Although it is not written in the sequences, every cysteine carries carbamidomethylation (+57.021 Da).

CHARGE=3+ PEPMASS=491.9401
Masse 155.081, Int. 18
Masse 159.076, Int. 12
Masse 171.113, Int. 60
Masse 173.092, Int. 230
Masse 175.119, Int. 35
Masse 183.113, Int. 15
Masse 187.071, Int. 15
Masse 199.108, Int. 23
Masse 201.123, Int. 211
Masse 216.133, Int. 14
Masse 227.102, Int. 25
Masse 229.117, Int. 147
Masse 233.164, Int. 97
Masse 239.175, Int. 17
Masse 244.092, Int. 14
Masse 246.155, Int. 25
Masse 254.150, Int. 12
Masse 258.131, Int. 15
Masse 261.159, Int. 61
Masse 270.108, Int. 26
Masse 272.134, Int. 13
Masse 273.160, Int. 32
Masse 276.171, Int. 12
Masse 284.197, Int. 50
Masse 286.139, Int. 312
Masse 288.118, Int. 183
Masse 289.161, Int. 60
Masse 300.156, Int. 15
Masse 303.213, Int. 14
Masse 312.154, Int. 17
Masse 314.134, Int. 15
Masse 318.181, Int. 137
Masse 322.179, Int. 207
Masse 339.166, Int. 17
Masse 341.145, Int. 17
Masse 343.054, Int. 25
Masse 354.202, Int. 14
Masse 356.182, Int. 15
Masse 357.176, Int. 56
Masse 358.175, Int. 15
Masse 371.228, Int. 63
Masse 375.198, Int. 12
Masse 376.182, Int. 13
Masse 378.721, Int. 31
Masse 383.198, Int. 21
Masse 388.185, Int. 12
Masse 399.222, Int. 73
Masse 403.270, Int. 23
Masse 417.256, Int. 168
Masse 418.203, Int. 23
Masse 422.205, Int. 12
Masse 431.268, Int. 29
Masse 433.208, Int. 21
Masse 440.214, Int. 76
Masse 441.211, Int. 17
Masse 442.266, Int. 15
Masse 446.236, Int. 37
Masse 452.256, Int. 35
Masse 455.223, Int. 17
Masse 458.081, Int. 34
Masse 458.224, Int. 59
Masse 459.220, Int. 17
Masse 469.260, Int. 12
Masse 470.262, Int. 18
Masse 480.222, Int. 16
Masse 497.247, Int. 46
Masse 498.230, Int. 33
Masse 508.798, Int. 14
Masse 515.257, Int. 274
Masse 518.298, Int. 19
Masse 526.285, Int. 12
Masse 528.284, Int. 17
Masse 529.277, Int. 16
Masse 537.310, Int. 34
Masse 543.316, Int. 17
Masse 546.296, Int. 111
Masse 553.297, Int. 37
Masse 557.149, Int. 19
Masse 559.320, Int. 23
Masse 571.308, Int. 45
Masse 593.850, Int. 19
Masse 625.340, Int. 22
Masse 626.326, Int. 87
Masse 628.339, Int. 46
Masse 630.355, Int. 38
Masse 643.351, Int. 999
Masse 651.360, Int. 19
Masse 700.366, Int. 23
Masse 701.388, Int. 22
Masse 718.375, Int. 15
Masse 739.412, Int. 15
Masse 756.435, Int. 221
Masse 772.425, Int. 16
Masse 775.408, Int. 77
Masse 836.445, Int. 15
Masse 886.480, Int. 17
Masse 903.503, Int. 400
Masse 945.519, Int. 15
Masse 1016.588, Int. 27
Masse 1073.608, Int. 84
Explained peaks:
mz,ion
303.213,y2
417.256,y3
546.296,y4
643.351,y5
322.179,y5++
756.435,y6
378.721,y6++
903.503,y7
452.256,y7++
1016.588,y8
508.798,y8++
1073.608,y9
537.310,y9++
593.850,y10++
651.360,y11++
173.092,b2
288.118,b3
458.224,b5
571.308,b6
718.375,b7
528.284,y4-H2O
529.277,y4-NH3
625.340,y5-H2O
626.326,y5-NH3
739.412,y6-NH3
886.480,y7-NH3
155.081,b2-H2O
270.108,b3-H2O
440.214,b5-H2O
553.297,b6-H2O
700.366,b7-H2O
543.316,a6
159.076,int. AD-CO
187.071,int. AD
199.108,int. PE-CO
201.123,int. DL-CO
227.102,int. PE
229.117,int. DL
233.164,int. IF-CO
244.092,int. EN
261.159,int. IF
284.197,int. LGI
300.156,int. ADL
318.181,int. GIF
341.145,int. PEN
357.176,int. ADLG
431.268,int. LGIF
497.247,int. PENR
Rank 1: TADLGIFLPENRK
Estimated confidence: 99%
Also possible: none
Chemical formula: C66H108N18O20; Calculated monoisotopic mass: 1472.7987 Da; Explained intensity: 70%; Bonds covered: 10 of 12; Protein: Transketolase (tkt, Q5LSA3); Precursor neutral mass: 1472.798 Da
Likely co-fragmented peptide: VADLTAQAAALAEAR, charge 3, m/z 490.93; its peaks: b2 171.113, y1 175.119, y2 246.155, b3 286.139, y3 375.198, b4 399.222, y4 446.236, y5 559.320, y6 630.355, y7 701.388, y8 772.425

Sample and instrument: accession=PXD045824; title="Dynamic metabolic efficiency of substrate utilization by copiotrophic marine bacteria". The study covers Alteromonas macleodii and Ruegeria pomeroyi DSS-3. Sample conditions: strain: DSS-3; material: cells; medium: acetate. The proteins were cleaved with trypsin. Acquisition was done on Orbitrap Fusion.